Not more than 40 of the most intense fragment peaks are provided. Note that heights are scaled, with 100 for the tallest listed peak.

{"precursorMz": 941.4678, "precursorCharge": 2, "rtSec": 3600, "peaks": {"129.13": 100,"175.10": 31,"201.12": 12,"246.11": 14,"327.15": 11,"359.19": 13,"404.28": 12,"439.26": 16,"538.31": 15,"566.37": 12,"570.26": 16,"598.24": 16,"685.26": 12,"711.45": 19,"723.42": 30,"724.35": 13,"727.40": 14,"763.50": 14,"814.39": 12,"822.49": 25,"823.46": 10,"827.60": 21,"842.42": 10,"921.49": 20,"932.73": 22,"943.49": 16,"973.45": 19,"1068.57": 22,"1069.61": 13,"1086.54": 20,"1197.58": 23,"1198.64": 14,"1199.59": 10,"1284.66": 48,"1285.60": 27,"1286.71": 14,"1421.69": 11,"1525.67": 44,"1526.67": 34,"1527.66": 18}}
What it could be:
  DIKPDNILMDMNGHIR (prob. 99%)
Modified residues: none; Error: -1.4 ppm; Intensity explained: 35%; Bonds covered: 8 of 15; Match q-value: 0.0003; Stretches of unproven order: D1-I2, P4-N6, M11-I15
Peak assignments:
175.10,y(1)
201.12,a(2)
727.40,y(6)
763.50,y(13) 2+
827.60,y(14) 2+
842.42,y(7)
932.73,precursor-H2O 2+
973.45,y(8)
1068.57,y(9)-H2O
1069.61,y(9)-H2O M+1
1086.54,y(9)
1199.59,y(10)
1525.67,y(13)
1526.67,y(13) M+1

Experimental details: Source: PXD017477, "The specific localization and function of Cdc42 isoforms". Taxonomy: Homo sapiens. Conditions of this sample: strain: HEK; material: cell lysate; extract: GFP-Trap immunoprecipitation, on-bead trypsin/LysC digest; time: 2 days after transfection. Peptides were generated by digestion with trypsin. Measured on Orbitrap Fusion (HCD). The fragment scans are low resolution (about ±0.5 m/z).